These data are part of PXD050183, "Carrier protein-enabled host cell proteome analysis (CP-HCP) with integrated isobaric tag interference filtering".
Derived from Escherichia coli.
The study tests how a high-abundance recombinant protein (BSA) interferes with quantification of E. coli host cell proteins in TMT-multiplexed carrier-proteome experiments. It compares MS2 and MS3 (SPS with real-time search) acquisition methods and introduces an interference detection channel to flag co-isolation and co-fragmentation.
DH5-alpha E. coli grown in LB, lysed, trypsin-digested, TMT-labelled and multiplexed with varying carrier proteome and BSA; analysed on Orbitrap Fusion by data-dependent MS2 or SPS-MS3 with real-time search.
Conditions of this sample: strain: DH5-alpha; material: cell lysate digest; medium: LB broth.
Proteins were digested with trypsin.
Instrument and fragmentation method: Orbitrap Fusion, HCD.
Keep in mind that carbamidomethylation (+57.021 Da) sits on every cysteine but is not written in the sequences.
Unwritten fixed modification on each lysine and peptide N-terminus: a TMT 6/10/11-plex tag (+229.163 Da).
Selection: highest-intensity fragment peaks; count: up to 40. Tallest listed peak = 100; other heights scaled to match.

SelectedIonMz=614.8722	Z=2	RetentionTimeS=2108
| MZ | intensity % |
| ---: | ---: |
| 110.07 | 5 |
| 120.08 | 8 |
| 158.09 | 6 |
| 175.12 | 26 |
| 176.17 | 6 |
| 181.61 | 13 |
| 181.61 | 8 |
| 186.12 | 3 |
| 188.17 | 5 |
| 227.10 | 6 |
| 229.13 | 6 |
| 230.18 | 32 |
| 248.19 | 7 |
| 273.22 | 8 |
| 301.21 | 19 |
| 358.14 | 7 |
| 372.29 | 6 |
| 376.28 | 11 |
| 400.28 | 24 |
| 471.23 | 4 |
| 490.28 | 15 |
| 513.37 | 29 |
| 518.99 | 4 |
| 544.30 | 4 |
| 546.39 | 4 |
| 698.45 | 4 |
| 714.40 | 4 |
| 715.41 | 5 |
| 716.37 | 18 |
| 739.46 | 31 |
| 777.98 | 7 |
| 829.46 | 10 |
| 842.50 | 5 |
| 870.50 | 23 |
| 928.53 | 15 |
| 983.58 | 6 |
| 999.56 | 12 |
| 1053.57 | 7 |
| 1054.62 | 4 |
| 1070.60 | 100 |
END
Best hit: AVLPEMIAR [0.99]
PTMs: only the fixed ones
Chemical formula: C52[13C]4H98N13[15N]O14S
Calculated monoisotopic mass: 1227.7212 Da
Precursor mass error: +7.0 ppm
Bond coverage: 7 of 8
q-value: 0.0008
Organism: Escherichia coli
Precursor neutral mass: 1227.730 Da
Order not fixed by the main ion series: P4-E5
Identified fragments:
175.12	y1 +R
490.28	y4 +MIA
716.37	y6 +PE
829.46	y7 +L
928.53	y8 +V
301.21	b1 +A
400.28	b2 +V
513.37	b3 +L
739.46	b5 +PE
870.50	b6 +M
983.58	b7 +I
1054.62	b8 +A
158.09	y1-NH3
229.13	y2-NH3
372.29	a2
842.50	a6
227.10	internal PE
358.14	internal PEM
471.23	internal LPEM